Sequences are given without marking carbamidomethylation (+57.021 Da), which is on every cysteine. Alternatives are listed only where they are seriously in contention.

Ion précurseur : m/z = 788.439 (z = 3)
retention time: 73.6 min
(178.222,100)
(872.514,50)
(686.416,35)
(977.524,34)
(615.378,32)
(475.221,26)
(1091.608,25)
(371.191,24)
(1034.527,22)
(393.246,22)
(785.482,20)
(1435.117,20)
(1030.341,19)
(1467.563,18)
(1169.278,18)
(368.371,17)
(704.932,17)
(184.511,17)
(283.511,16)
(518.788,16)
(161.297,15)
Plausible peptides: {"STSQAIYKPLSMAISVAGGLLAGK": "low, 60%"}
Neutral mass: 2362.295 Da
Marked peaks: 393.25 -> y9 2+; 615.38 -> y7; 686.42 -> y8; 785.48 -> y9; 872.51 -> y10

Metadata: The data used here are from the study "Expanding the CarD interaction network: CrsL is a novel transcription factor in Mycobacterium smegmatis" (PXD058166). Sample source (organism): Mycolicibacterium smegmatis. Experimental condition: material: cells; genotype: ApeB-FLAG; treatment: anhydrotetracycline induction; dose: 10 ng/mL anhydrotetracycline; time: stationary phase (24 h); medium: Middlebrook 7H9 with 0.2% glycerol and 0.05% Tween 80; extract: anti-FLAG immunoprecipitation eluate. Enzyme: trypsin. Fragmentation by HCD; spectra measured on Orbitrap Fusion Lumos.